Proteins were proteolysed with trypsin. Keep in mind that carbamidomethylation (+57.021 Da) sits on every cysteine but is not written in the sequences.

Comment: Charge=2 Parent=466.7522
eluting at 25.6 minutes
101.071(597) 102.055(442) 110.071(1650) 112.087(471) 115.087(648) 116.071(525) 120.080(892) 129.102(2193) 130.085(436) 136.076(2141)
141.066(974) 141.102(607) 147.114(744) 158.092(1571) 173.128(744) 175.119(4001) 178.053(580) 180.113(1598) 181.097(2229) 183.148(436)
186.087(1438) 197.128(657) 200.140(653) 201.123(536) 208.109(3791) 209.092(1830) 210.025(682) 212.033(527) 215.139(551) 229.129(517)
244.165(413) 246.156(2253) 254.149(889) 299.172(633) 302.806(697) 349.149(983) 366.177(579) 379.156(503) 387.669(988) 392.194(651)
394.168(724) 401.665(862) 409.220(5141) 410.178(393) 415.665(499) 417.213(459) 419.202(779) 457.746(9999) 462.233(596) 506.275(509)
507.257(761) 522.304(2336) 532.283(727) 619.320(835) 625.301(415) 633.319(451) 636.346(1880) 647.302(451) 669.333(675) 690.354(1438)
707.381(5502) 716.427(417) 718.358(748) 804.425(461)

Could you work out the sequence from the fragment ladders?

Precursor (2+) at m/z 466.7522: neutral mass 931.490 Da.

Beginning at water plus a proton (19.018), read the y ions from the C-terminus:
y1 175.119: +156.101 = R
y2 246.156: +71.037 = A
y3 409.220: +163.064 = Y
y4 522.304: +113.084 = L/I
y5 636.346: +114.042 = N
y6 707.381: +71.035 = A
Whole peptide (MH+) minus the last y ion: 225.12 = perhaps P + Q (order unknown)

Together the steps give (225.12 Da)ANLYAR, with each open stretch written as its mass. Any L could be I.

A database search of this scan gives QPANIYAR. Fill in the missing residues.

225.12: QP, 225.111 by calculation
The peptide's calculated mass is 931.488 Da.

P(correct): 99%
Peak identities: y1 (175.119) | y2 (246.156) | y3 (409.220) | y4 (522.304) | y5 (636.346) | y6 (707.381) | y1-NH3 (158.092) | y2-NH3 (229.129) | y3-NH3 (392.194) | y5-NH3 (619.320) | y6-NH3 (690.354) | b2-H2O (208.109) | b2-NH3 (209.092) | b4-NH3 (394.168) | b5-H2O (506.275) | b5-NH3 (507.257) | b6-H2O (669.333) | a1 (101.071) | prec-H2O++ (457.746) | internal-AN (186.087) | internal-ANI (299.172) | internal-ANIY (462.233) | Imm-R-NH3 (112.087) | Imm-Y (136.076)